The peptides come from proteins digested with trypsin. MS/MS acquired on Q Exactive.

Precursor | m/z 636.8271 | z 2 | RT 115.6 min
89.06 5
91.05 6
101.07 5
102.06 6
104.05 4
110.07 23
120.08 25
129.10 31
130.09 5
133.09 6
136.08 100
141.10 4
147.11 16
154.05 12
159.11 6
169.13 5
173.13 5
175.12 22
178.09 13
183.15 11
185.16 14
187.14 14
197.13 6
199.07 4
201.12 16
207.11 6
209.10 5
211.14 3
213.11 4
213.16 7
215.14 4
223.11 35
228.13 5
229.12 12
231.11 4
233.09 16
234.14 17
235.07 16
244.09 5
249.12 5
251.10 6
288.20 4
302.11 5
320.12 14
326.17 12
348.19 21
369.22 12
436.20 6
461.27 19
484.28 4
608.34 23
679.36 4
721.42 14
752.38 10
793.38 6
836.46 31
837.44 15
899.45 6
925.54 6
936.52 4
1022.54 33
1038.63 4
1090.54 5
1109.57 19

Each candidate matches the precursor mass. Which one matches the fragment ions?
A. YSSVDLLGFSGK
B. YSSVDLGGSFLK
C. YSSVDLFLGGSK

YSSVDLFLGGSK, option C. Count the b and y ions that match: 7 for A, 7 for B and 10 for C.

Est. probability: 99%
Peak annotations: y1 (147.11); y2 (234.14); y4 (348.19); y5 (461.27); y6 (608.34); y7 (721.42); y8 (836.46); y10 (1022.54); y11 (1109.57); b2 (251.10); y1-H2O (129.10); y1-NH3 (130.09); b2-H2O (233.09); b3-H2O (320.12); a2 (223.11); DL-CO internal (201.12); LGG internal (228.13); DL internal (229.12); imm F (120.08); imm Y (136.08)